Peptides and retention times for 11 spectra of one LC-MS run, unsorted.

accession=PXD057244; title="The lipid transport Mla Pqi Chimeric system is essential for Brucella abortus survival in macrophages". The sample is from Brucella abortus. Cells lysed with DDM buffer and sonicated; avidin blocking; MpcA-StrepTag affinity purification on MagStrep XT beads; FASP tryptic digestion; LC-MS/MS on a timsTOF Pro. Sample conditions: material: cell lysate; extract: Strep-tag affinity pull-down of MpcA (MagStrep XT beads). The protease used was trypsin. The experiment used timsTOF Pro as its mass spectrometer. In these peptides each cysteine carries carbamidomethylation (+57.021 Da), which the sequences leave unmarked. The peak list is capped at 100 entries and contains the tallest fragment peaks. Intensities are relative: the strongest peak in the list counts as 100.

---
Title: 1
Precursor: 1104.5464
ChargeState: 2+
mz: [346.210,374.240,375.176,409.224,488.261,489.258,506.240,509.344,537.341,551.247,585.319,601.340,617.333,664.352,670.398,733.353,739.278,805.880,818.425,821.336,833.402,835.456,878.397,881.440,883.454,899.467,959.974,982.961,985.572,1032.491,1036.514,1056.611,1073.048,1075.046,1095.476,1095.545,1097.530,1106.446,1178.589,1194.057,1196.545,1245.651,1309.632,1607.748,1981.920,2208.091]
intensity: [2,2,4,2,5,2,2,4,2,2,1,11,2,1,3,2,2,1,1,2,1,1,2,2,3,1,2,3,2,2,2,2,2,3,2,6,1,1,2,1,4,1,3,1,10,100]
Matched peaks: 374.24 y3, 537.34 b5-CH4SO, 601.34 b5, 617.33 y5, 833.40 y7, 899.47 b8, 982.96 y17-NH3(2+), 1095.55 precursor-H2O(2+), 1196.55 y10, 1309.63 y11, 1607.75 y14, 1981.92 y17, 2208.09 precursor
Top candidate: IILNM[Oxidation]PSNITFDTDQDQVK
How sure: 0.99
RT (min): 38.2

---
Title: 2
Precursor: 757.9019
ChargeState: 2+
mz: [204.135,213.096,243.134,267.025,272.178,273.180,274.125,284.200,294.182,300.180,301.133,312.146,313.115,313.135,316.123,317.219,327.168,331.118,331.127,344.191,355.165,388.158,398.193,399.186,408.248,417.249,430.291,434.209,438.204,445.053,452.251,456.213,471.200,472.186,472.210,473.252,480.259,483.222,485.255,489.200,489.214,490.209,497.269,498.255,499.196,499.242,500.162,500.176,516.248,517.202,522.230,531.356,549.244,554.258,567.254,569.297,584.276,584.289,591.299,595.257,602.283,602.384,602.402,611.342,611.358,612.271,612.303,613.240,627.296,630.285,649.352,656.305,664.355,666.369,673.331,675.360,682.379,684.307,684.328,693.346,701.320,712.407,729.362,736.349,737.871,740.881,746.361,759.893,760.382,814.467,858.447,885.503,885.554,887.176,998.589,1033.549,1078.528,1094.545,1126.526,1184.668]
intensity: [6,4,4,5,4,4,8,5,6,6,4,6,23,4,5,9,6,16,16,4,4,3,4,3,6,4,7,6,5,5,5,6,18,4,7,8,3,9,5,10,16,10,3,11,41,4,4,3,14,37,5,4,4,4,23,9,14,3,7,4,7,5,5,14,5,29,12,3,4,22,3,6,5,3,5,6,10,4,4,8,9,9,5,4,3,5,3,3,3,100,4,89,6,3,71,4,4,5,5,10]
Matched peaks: 204.14 y2, 313.12 b3-H2O, 317.22 y3, 331.13 b3, 498.26 int(PDATL), 499.20 b4-H2O, 500.18 b4-NH3, 517.20 b4, 531.36 y5, 602.38 y6, 611.34 int(PDATLI), 612.27 b5-H2O, 630.29 b5, 673.33 a6, 684.31 b6-NH3, 701.32 b6, 814.47 y8, 885.50 y9, 998.59 y10, 1184.67 y11
Top candidate: ESNWIAPDATLIGK
How sure: 0.99
RT (min): 40.7

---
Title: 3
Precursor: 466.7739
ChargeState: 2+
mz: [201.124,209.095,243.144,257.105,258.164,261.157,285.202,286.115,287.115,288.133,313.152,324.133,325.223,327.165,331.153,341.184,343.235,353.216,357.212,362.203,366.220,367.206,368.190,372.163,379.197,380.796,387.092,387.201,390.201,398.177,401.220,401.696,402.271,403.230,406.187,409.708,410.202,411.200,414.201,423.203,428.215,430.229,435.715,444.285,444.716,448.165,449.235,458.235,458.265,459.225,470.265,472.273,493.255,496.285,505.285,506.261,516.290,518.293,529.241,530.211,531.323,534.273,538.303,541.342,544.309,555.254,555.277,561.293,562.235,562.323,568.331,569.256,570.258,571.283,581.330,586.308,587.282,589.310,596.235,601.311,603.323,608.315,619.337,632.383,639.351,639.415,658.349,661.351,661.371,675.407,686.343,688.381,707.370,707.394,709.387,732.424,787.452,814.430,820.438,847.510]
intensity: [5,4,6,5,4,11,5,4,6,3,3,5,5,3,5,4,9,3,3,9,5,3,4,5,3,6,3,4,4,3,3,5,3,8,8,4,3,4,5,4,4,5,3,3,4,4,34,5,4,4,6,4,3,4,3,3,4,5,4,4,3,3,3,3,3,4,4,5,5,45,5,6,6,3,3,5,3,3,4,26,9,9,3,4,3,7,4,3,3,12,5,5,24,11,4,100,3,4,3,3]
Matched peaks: 201.12 b2, 243.14 y2-H2O, 261.16 y2, 353.22 b4-H2O, 362.20 y3, 449.24 y4, 458.27 precursor-NH3(2+), 544.31 y5-H2O, 562.32 y5, 675.41 y6, 732.42 y7
Top candidate: SLGIISTNK
How sure: 0.99
RT (min): 24.2

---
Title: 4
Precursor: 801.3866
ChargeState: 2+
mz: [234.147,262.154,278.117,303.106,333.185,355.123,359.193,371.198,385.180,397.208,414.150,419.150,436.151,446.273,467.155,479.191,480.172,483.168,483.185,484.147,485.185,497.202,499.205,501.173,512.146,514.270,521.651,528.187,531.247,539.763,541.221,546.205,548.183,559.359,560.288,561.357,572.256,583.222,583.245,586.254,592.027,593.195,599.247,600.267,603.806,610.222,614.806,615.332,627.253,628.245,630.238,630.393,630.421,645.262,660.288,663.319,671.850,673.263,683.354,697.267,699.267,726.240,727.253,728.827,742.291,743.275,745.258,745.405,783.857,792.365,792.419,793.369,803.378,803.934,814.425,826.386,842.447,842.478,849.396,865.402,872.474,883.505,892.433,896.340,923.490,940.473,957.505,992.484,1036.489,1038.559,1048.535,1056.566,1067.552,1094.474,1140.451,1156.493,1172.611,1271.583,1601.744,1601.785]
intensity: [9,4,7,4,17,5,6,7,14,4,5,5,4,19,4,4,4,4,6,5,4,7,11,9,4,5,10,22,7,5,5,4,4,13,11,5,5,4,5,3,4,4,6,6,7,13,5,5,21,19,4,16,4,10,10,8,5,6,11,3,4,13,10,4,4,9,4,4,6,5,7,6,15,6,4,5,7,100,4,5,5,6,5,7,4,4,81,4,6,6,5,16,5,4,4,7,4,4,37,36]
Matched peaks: 262.15 y2, 333.19 y3, 385.18 int(GNNV), 397.21 int(PDAI), 414.15 b4-H2O, 446.27 y4, 528.19 b5-H2O, 546.21 b5, 559.36 y5, 627.25 b6-H2O, 628.25 b6-NH3, 630.39 y6, 645.26 b6, 742.29 b7-H2O, 743.28 b7-NH3, 792.37 precursor-H2O(2+), 842.48 y8, 940.47 y9-NH3, 957.51 y9, 1038.56 y10-H2O, 1056.57 y10, 1156.49 b11
Top candidate: EMGNNVDPDAILASR
How sure: 0.99
RT (min): 35.0

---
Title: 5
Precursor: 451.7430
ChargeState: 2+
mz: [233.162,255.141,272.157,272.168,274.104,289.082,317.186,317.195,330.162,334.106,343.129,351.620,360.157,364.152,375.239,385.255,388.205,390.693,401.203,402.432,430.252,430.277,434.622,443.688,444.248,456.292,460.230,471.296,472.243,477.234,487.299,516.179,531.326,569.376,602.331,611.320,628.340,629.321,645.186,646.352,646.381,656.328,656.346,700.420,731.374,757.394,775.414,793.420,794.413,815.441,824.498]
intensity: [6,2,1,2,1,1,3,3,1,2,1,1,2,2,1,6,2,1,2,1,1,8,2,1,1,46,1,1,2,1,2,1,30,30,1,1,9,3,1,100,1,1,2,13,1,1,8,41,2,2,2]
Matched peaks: 272.17 y2, 334.11 b3, 360.16 int(DMI), 385.26 y3, 456.29 y4, 569.38 y5, 700.42 y6, 815.44 y7
Top candidate: SDMIAIPR
How sure: 0.99
RT (min): 29.9

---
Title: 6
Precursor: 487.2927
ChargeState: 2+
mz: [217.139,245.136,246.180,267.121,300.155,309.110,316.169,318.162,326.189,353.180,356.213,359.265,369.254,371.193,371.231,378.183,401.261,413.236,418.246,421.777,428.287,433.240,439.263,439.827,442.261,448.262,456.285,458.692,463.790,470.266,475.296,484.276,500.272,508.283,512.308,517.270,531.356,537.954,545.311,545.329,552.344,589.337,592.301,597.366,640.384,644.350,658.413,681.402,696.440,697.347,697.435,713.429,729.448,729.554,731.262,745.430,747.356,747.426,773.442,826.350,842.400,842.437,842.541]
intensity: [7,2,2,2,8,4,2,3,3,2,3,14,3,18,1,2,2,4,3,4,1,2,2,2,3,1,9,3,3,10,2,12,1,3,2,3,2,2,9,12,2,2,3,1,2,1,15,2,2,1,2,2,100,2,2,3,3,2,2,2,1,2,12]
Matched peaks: 217.14 a2, 245.14 b2, 246.18 y2, 300.16 int(LAD), 316.17 b3, 359.27 y3, 371.19 int(ALAD), 413.24 int(LADI), 421.78 y8(2+), 456.29 y4-H2O, 545.33 y5, 658.41 y6, 729.45 y7, 842.54 y8
Top candidate: MIALADIVK
How sure: 0.99
RT (min): 40.8

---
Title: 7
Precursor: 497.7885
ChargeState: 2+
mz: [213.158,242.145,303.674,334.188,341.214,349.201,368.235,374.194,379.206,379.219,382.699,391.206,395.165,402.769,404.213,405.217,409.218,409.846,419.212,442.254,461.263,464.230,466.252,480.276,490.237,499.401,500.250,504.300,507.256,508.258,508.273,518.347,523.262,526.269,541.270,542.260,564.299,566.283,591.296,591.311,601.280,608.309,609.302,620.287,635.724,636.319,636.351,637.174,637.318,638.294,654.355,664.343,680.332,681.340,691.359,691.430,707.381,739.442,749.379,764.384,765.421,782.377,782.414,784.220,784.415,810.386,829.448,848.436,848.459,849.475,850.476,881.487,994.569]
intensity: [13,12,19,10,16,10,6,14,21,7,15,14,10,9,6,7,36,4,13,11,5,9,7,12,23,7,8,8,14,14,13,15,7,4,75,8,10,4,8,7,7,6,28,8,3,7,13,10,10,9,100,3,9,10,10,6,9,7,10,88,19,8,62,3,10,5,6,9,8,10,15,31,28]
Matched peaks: 213.16 b2, 341.21 b3, 379.21 int(QLH), 382.70 y7-H2O(2+), 395.17 int(HGAE), 404.21 y4, 523.26 y5-H2O, 541.27 y5, 636.35 y6-H2O, 654.36 y6, 782.41 y7, 848.46 b8, 881.49 y8, 994.57 precursor
Top candidate: LVQLHGAEK
How sure: 0.99
RT (min): 13.1

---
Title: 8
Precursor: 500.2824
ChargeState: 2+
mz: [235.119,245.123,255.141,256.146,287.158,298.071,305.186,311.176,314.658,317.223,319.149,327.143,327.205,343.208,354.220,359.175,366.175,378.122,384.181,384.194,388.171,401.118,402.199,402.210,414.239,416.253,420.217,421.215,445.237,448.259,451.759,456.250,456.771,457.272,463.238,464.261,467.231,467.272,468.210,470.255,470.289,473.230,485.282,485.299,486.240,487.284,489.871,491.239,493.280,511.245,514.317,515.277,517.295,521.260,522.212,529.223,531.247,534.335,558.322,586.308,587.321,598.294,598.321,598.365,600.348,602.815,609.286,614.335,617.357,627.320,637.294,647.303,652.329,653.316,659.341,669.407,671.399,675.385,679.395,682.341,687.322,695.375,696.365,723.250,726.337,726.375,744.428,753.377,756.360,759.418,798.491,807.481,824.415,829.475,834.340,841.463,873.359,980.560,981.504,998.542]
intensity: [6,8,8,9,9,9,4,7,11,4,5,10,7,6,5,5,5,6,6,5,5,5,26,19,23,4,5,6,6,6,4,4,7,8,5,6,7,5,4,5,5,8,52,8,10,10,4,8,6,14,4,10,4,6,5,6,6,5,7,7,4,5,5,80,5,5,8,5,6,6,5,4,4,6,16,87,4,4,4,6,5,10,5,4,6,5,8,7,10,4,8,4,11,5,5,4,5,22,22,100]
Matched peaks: 255.14 y2-NH3, 343.21 y3, 384.19 b4-H2O, 402.20 b4, 414.24 y4, 448.26 y9-NH3(2+), 456.77 y9(2+), 457.27 y9(2+)+i, 485.28 y5, 487.28 a5, 515.28 b5, 558.32 a6, 586.31 b6, 598.37 y6, 669.41 y7
Top candidate: SDKAIAAAPR
How sure: 0.99
RT (min): 10.2

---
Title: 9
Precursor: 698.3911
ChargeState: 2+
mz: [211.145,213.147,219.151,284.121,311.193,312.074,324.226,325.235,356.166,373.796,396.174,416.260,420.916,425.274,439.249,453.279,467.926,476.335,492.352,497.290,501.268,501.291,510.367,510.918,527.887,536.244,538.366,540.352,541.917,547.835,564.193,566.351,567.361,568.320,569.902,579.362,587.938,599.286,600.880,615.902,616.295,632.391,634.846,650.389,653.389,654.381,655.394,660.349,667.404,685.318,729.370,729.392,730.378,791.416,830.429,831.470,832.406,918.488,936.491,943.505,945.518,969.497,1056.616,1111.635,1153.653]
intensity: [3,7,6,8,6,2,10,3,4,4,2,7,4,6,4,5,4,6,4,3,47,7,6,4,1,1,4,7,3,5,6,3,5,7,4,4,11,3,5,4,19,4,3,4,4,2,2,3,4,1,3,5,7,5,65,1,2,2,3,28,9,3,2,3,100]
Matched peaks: 211.15 int(IP), 425.27 a4, 453.28 b4, 501.27 y5, 566.35 b5, 568.32 y11-H2O(2+), 616.30 y6, 653.39 int(PLITID), 667.40 b6, 729.37 y7, 830.43 y8, 943.51 y9, 1153.65 y11
Top candidate: EIPLITIDPADAK
How sure: 0.99
RT (min): 42.0

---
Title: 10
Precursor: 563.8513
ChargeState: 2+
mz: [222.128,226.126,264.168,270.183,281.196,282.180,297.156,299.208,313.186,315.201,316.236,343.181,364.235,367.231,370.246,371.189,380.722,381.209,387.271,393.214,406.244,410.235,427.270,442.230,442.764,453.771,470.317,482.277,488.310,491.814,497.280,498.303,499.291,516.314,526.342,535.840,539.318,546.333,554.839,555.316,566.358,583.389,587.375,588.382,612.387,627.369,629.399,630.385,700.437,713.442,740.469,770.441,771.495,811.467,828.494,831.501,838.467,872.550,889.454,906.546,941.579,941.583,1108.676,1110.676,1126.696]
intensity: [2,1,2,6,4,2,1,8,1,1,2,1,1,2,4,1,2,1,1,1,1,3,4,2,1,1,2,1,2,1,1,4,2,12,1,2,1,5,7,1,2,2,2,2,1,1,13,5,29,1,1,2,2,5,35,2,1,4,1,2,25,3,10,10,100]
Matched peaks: 281.20 b3-H2O, 282.18 b3-NH3, 299.21 b3, 313.19 int(LQA), 315.20 y5(2+), 370.25 y3-NH3, 387.27 y3, 427.27 b4, 442.23 int(QAIE), 498.30 b5, 499.29 y4-NH3, 516.31 y4, 629.40 y5, 700.44 y6, 811.47 y7-NH3, 828.49 y7, 941.58 y8, 1126.70 precursor
Top candidate: GKLQAIEIVR
How sure: 0.99
RT (min): 26.9

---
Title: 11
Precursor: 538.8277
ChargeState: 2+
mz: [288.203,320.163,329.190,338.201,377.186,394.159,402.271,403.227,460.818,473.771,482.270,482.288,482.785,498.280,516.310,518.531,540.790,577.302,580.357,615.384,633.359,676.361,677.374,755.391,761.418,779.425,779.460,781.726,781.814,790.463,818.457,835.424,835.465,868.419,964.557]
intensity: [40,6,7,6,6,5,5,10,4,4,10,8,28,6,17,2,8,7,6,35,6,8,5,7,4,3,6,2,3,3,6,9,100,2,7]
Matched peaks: 288.20 y2, 320.16 int(GYV), 403.23 y3, 473.77 y8-NH3(2+), 482.29 y8(2+), 516.31 y4, 615.38 y5, 761.42 y6-NH3, 835.47 y7
Top candidate: LKGYVLDLR
How sure: 0.99
RT (min): 31.2